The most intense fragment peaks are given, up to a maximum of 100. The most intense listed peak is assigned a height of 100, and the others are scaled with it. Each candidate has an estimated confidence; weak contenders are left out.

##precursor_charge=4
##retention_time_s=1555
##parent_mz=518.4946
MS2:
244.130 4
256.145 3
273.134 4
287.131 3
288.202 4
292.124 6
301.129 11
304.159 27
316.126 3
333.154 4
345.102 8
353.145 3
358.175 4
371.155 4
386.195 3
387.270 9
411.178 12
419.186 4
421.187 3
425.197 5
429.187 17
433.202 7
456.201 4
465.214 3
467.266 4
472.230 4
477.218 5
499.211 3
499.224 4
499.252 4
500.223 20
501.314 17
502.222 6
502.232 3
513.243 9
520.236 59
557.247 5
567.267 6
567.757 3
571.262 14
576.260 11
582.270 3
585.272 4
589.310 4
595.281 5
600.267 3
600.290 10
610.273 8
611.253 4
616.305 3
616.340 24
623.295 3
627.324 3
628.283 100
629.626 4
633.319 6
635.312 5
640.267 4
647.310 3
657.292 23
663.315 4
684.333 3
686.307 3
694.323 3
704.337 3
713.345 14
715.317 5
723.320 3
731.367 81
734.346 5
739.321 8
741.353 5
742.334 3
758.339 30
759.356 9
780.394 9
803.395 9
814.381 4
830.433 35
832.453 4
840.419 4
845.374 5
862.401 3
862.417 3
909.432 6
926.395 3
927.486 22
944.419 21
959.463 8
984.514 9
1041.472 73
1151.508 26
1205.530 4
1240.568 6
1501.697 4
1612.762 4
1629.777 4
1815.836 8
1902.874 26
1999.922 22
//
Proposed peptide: APSADKNFAQPWTHTDER
Match probability: 99%
Modified residues: none | Elemental formula: C90H131N27O30 | Intensity explained: 39% | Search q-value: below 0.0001 | Protein: TonB-dependent receptor (CCNA_03023, A0A0H3CAJ6) | Protein positions: 277-294 | Protein's organism: Caulobacter vibrioides | Observed mass: 2069.949 Da | Residues whose order the peaks leave open: E17-R18
Annotation:
y2-NH3 287.131
y2 304.159
int. NFA 333.154
y6-NH3²⁺ 371.155
y3 419.186
int. PSADK 499.252
y4-H2O 502.222
int. QPWT 513.243
y4 520.236
y9-H2O²⁺ 576.260
y14³⁺ 582.270
y9²⁺ 585.272
int. PWTHT 623.295
y5-NH3 640.267
y5 657.292
b7 684.333
y11²⁺ 694.323
y12-H2O²⁺ 742.334
y6 758.339
b8-NH3 814.381
y7 944.419
y8 1041.472
y9-H2O 1151.508
y10 1240.568
y12 1501.697
y13-NH3 1612.762
y13 1629.777
y15 1815.836
y16 1902.874
y17 1999.922
Likely interfering peptide: HYQAAGPVDDNVLR (3+), giving y2 288.202, b2 301.129, y3 387.270, b3 429.187, b4 500.223, y4 501.314, b5 571.262, y5 616.340, b6 628.283, y6 731.367, y7 830.433, y8 927.486, y9 984.514

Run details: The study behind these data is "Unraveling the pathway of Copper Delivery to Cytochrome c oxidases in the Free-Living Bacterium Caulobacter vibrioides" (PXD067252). Taxon: Caulobacter vibrioides NA1000. The proteins had been digested by trypsin. Instrument | timsTOF Pro.